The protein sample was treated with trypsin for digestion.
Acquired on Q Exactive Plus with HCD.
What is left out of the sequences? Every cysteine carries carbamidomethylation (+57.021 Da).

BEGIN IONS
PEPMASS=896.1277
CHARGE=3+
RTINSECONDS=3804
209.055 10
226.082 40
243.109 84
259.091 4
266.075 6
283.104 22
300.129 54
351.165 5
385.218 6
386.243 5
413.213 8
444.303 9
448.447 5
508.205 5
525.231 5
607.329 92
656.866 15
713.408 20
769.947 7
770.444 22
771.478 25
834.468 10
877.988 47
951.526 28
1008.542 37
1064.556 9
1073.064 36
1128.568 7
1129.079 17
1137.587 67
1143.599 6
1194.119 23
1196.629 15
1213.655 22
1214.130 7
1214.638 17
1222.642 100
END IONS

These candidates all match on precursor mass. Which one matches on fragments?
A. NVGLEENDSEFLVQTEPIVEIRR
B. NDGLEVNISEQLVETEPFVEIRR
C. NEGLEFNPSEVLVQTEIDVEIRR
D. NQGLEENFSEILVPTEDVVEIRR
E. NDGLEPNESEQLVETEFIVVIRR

D, i.e. NQGLEENFSEILVPTEDVVEIRR. Series b and y, matched ions: 1 for A, 1 for B, 1 for C, 19 for D and 1 for E.

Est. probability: 0.99
Fragment matches: y3+ 444.303; y6+ 771.478; y6++ 386.243; y10+ 1213.655; y10++ 607.329; y11++ 656.866; y12++ 713.408; y13++ 769.947; y14++ 834.468; y15++ 877.988; y16++ 951.526; y17++ 1008.542; y18++ 1073.064; y19++ 1137.587; y20++ 1194.119; y21++ 1222.642; b2+ 243.109; b3+ 300.129; b4+ 413.213; y10-NH3+ 1196.629; y18-NH3++ 1064.556; y19-H2O++ 1128.568; y19-NH3++ 1129.079; y21-NH3++ 1214.130; b2-NH3+ 226.082; b3-NH3+ 283.104; b5-NH3+ 525.231; a4+ 385.218; internal EE 259.091; y21-NH3++ iso1 1214.638